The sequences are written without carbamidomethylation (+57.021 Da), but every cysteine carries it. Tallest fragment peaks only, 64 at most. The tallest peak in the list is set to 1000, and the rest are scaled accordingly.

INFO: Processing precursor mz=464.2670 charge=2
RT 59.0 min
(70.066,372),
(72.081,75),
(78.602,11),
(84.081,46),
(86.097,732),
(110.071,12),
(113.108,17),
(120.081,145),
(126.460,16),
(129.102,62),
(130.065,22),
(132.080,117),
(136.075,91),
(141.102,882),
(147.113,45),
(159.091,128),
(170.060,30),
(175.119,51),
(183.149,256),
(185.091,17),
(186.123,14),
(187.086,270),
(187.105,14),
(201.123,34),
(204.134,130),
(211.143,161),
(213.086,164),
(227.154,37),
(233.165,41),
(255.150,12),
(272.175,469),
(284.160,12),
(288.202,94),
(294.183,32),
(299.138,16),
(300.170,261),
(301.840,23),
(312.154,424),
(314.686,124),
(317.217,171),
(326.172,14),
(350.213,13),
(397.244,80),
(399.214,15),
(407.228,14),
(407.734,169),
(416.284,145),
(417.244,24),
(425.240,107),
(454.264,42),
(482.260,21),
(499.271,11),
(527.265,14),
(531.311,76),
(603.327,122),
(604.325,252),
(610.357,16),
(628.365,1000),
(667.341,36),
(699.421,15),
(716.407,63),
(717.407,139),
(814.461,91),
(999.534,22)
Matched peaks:
ion	m/z
y1	147.113
y2	204.134
y3	317.217
y4	416.284
y5	531.311
y6	628.365
y6++	314.686
b2	300.170
y1-H2O	129.102
y2-H2O	186.123
y2-NH3	187.105
y6-H2O	610.357
y7-NH3++	399.214
a2	272.175
internal PD-CO	185.091
internal PD	213.086
internal PDV	312.154
internal PDVL	425.240
internal PDVLG	482.260
imm(P)	70.066
imm(V)	72.081
imm(K-NH3)	84.081
imm(L/I)	86.097
imm(W)	159.091
Candidate peptides:
1. LWPDVLGK (99%)
Mods: none
Chemical formula: C45H70N10O11
Calculated mass: 926.5226 Da
Intensity explained: 57%
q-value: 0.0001
Protein match: FAD dependent oxidoreductase domain-containing protein (SMACR_03364, A0A8S8ZTV0)
Location: 256-263
Neutral mass: 926.519 Da

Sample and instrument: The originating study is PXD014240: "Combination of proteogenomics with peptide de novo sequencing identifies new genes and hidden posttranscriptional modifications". The sample comes from Sordaria macrospora. Experimental condition: strain: R19027 (wild type); genotype: wild type; genome: PRJNA391581; material: mycelium; time: 7 days; medium: BMM liquid medium; method: trypsin digestion, pH 8. Digested with trypsin.